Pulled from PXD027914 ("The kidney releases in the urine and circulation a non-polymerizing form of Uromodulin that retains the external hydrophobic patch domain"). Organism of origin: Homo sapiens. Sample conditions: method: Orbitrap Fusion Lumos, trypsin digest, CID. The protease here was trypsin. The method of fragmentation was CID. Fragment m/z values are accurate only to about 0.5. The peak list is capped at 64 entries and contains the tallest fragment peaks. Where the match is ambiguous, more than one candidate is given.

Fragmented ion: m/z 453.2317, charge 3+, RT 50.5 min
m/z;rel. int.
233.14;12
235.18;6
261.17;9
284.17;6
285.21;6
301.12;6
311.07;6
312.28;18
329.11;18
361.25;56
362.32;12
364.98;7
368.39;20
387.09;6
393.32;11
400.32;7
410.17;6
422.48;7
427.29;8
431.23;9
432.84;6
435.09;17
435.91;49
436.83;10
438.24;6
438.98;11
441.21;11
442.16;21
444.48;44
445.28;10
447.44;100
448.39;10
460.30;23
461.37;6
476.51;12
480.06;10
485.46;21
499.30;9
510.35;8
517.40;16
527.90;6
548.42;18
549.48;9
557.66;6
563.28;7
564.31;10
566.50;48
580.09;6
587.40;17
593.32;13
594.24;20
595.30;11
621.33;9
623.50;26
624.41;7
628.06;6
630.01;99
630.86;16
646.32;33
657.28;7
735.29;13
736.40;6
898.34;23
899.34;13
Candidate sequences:
- VYHYGDYVTLK, probability 99%
PTMs: none
Elemental formula: C65H92N14O18
Error: +1.4 ppm
Share of listed intensity explained: 45%
Bonds covered: 7 of 10
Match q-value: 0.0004
Measured neutral mass: 1356.673 Da
What each peak is: 447.44 precursor-H2O(3+); 630.01 y10(2+); 361.25 y3; 623.50 y5; 460.30 y4; 898.34 b7; 368.39 b6(2+); 548.42 y9(2+); 312.28 y5(2+); 899.34 b7 13C; 735.29 b6; 362.32 y3 13C; 480.06 y8(2+); 499.30 b8(2+); 563.28 b4; 624.41 y5 13C; 400.32 b3; 235.18 a2; 461.37 y4 13C; 736.40 b6 13C